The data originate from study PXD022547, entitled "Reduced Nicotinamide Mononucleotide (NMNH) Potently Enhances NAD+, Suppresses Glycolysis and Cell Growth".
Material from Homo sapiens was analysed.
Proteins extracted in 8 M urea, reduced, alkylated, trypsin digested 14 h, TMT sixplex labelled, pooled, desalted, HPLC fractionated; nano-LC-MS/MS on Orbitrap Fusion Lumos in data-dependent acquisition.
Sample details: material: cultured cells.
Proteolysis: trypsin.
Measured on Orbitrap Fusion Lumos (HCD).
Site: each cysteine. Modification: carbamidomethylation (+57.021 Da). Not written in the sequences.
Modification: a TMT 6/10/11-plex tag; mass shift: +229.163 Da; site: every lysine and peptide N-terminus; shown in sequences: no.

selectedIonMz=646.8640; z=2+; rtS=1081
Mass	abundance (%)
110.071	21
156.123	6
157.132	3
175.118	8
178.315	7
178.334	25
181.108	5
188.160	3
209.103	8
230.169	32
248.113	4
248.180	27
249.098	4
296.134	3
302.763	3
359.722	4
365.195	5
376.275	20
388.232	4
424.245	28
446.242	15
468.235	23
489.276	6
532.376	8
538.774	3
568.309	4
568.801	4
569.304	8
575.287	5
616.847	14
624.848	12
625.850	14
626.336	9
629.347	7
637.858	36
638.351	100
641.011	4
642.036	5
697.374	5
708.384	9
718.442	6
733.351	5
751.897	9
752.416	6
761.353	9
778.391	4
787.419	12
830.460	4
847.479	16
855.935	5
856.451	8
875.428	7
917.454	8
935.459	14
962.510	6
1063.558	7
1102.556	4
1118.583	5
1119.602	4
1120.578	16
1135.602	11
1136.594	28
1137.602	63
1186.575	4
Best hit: TDEGERK (confidence 85%); or other (confidence 15%)
Molecular formula: C48[13C]8H95N13[15N]2O19
Calculated monoisotopic mass: 1291.7138 Da
Precursor mass error: -0.3 ppm
Intensity explained: 39%
Bond coverage: 5 of 6
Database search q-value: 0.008
Organism: Homo sapiens
Explained peaks: 376.275 y1, 532.376 y2, 718.442 y4, 359.722 y4 2+, 847.479 y5, 424.245 y5 2+, 962.510 y6, 446.242 b2, 575.287 b3, 761.353 b5, 917.454 b6, 830.460 y5-NH3, 733.351 a5, 637.858 precursor-H2O 2+, 638.351 precursor-NH3 2+, 230.169 whole tag
Probably co-isolated: VQHASPAGTYAHTVNR (3+), giving 175.118 y1, 388.232 y3, 489.276 y4, 626.336 y5, 697.374 y6